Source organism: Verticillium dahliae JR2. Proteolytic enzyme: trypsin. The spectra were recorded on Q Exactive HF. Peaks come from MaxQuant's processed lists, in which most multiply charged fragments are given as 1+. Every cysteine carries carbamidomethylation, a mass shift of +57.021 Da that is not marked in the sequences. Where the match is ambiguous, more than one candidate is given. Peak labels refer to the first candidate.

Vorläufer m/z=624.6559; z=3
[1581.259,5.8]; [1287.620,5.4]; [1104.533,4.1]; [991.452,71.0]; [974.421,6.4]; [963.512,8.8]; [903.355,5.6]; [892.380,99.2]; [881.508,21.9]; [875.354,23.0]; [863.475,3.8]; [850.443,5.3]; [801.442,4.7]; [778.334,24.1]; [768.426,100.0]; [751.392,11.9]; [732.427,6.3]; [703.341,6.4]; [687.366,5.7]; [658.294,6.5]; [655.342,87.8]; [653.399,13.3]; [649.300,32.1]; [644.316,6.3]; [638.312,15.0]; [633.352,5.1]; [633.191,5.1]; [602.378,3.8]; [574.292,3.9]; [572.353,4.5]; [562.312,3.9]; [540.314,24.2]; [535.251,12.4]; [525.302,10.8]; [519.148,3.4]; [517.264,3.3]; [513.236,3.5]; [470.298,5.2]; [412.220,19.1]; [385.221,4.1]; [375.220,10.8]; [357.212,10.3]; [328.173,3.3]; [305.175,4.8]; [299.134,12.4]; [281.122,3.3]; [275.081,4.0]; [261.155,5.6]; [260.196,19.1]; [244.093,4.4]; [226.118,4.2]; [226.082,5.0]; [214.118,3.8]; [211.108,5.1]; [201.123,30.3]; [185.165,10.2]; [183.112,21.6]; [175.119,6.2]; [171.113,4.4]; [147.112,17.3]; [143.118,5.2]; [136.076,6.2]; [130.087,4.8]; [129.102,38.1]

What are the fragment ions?
y1-H2O = 129.102 | y1-NH3 = 130.087 | y1 = 147.112 | a2 = 201.123 | b2-H2O = 211.108 | VN internal = 214.118 | NE-H2O internal = 226.082 | NE internal = 244.093 | y2 = 260.196 | NC internal = 275.081 | PSN-H2O internal = 281.122 | PSN internal = 299.134 | b6^2 = 328.173 | b3 = 357.212 | y3 = 375.220 | PSNI internal = 412.220 | ENCD internal = 519.148 | PSNIL internal = 525.302 | y4 = 535.251 | b6-NH3 = 638.312 | y5 = 649.300 | b6 = 655.342 | b7-NH3 = 751.392 | b7 = 768.426 | y6 = 778.334 | y7-NH3 = 875.354 | b8 = 881.508 | y7 = 892.380 | y8-NH3 = 974.421 | y8 = 991.452 | y9 = 1104.533

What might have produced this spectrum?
{"DLKPSNILVNENCDLK": 0.99}